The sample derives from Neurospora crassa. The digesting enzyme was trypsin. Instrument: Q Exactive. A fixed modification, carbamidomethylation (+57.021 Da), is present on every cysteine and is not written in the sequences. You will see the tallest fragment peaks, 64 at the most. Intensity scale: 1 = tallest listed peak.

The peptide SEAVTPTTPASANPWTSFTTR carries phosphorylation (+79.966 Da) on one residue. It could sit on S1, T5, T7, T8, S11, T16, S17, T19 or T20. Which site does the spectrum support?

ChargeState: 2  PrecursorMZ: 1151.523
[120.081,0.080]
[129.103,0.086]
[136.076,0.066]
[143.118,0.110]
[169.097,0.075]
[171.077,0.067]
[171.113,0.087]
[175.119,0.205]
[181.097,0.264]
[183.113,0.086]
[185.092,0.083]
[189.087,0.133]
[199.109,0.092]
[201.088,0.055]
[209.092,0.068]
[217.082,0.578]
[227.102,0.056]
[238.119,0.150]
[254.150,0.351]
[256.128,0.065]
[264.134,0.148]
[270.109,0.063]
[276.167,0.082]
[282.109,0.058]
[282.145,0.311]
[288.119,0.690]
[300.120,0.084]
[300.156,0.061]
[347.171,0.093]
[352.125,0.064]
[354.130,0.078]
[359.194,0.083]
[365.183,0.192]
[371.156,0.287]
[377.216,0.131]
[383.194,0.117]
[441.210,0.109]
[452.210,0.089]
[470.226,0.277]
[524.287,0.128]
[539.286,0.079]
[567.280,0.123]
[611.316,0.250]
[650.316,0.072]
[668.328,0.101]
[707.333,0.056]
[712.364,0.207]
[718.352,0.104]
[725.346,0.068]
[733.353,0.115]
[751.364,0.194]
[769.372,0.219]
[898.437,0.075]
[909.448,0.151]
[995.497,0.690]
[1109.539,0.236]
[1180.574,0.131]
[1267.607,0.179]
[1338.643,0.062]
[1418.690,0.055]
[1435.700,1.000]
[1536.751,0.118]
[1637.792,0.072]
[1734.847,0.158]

y15 at 1637.792 and y16 at 1734.847 can be matched with the modification on T5, but not with it on T7. Looking at y14 at 1536.751, y15 at 1637.792 and y16 at 1734.847, the match is with T5, not with T8. The site that agrees with b2 at 217.082 and b3 at 288.119 is T5 and not S1. The position is T5, as in SEAVT[+79.9663]PTTPASANPWTSFTTR.

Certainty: 0.99
Identified fragments:
175.12: y1 +R
276.17: y2 +T
377.22: y3 +T
524.29: y4 +F
611.32: y5 +S
712.36: y6 +T
898.44: y7 +W
995.50: y8 +P
1109.54: y9 +N
1180.57: y10 +A
1267.61: y11 +S
1338.64: y12 +A
1435.70: y13 +P
718.35: y13²⁺
1536.75: y14 +T
1637.79: y15 +T
1734.85: y16 +P
217.08: b2 +SE
288.12: b3 +A
909.45: y17-H3PO4²⁺
270.11: b3-H2O
470.23: b5-H3PO4
567.28: b6-H3PO4
668.33: b7-H3PO4
769.37: b8-H3PO4
189.09: a2
143.12: int(AV-CO)
169.10: int(PA)
171.11: int(AV)
181.10: int(PT-H2O)
199.11: int(PT)
201.09: int(EA)
238.12: int(PAS-H2O)
256.13: int(PAS)
282.15: int(EAV-H2O)
300.16: int(EAV)
352.13: int(AVT[+79.9663])
441.21: int(PASAN)
120.08: imm F